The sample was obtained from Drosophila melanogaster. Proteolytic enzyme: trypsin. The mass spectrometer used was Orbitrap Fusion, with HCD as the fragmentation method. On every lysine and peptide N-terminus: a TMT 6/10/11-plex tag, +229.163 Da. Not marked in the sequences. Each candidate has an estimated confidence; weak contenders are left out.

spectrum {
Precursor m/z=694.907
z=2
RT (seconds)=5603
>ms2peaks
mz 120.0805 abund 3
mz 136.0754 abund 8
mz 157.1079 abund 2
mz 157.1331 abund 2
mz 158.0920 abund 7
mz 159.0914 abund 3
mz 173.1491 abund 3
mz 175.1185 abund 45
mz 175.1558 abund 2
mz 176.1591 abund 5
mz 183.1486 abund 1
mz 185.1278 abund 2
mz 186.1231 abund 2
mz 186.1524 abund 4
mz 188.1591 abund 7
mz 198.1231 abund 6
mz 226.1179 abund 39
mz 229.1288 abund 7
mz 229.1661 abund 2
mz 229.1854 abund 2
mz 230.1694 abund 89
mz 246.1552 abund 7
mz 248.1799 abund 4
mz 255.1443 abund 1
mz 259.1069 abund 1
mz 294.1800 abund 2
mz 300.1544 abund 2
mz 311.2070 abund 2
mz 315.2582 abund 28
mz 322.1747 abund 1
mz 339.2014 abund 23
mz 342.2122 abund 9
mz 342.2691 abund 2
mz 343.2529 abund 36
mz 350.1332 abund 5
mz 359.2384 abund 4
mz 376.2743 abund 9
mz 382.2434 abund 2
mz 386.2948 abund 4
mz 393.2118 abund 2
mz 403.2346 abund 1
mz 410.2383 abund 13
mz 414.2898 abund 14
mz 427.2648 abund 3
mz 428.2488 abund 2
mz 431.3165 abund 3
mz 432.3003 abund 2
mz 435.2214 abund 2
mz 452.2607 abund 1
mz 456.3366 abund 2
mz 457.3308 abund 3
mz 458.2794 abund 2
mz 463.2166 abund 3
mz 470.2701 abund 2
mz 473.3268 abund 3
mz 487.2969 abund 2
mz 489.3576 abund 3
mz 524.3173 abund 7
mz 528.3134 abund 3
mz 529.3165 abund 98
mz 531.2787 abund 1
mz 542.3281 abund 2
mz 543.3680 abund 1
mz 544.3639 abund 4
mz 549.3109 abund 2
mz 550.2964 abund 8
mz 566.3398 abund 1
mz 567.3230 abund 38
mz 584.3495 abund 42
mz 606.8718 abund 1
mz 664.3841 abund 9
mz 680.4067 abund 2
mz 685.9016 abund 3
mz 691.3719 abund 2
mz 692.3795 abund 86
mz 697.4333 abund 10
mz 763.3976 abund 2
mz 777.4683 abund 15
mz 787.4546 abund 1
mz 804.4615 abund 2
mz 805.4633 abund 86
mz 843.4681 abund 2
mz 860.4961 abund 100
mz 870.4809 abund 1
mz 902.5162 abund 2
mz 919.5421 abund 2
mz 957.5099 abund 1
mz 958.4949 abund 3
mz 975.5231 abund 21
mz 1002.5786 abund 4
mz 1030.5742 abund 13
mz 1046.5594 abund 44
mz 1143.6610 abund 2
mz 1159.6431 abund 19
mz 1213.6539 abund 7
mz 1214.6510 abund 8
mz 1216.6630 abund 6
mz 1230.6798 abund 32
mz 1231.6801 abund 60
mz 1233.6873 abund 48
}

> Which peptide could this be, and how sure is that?
LADYIPQLAR [very high]

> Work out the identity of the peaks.
136.0754: imm. Y, 157.1079: y1-H2O, 157.1331: internal LA-CO, 158.0920: y1-NH3, 175.1185: y1, 185.1278: internal LA, 198.1231: internal PQ-CO, 226.1179: internal PQ, 229.1288: y2-NH3, 230.1694: intact tag, 246.1552: y2, 315.2582: a1, 339.2014: internal IPQ, 342.2122: y3-NH3, 343.2529: b1, 350.1332: internal ADY, 359.2384: y3, 386.2948: a2, 410.2383: internal PQLA, 414.2898: b2, 463.2166: internal ADYI, 470.2701: y4-NH3, 487.2969: y4, 529.3165: b3, 567.3230: y5-NH3, 584.3495: y5, 664.3841: a4, 680.4067: y6-NH3, 685.9016: precursor-H2O 2+, 692.3795: b4, 697.4333: y6, 777.4683: a5, 787.4546: b5-H2O, 805.4633: b5, 843.4681: y7-NH3, 860.4961: y7, 902.5162: b6, 957.5099: y8-H2O, 958.4949: y8-NH3, 975.5231: y8, 1002.5786: a7, 1030.5742: b7, 1046.5594: y9, 1143.6610: b8